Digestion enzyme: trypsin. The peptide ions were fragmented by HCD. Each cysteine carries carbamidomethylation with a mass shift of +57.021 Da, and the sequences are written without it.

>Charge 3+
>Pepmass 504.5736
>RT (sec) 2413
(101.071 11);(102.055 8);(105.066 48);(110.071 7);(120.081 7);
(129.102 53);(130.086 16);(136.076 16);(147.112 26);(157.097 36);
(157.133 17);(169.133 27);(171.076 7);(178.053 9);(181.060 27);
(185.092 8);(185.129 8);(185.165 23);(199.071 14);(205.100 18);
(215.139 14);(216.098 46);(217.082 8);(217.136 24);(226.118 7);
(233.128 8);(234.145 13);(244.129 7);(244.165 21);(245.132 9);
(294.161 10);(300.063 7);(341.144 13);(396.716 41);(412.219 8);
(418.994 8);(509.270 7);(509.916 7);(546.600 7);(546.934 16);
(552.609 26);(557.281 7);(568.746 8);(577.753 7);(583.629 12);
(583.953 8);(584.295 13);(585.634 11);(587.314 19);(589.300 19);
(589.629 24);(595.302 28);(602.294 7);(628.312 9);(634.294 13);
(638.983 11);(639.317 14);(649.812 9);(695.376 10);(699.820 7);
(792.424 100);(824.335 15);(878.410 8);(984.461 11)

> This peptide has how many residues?
It has 13 residues.

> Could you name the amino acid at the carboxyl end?
Lysine, written K.

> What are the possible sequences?
- LMIEM[+15.9949]DGTENKSK: 99%

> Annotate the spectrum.
102.06 (imm. E); 129.10 (y1-H2O); 130.09 (y1-NH3); 147.11 (y1); 217.14 (a2); 234.15 (y2); 245.13 (b2); 294.16 (y5-H2O^2+); 568.75 (y10-H2O^2+); 577.75 (y10^2+); 587.31 (y5-H2O); 634.29 (b5); 699.82 (y12^2+); 878.41 (y8)

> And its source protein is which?
Alpha-enolase (ENO1, P06733), residues 93 to 105.

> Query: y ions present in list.
y1, y2, y8, y10 and y12.

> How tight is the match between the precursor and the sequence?
Calculated m/z: 504.5742; error: -1.2 ppm.

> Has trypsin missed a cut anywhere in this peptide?
Cleavage did not occur after K11; the total is 1.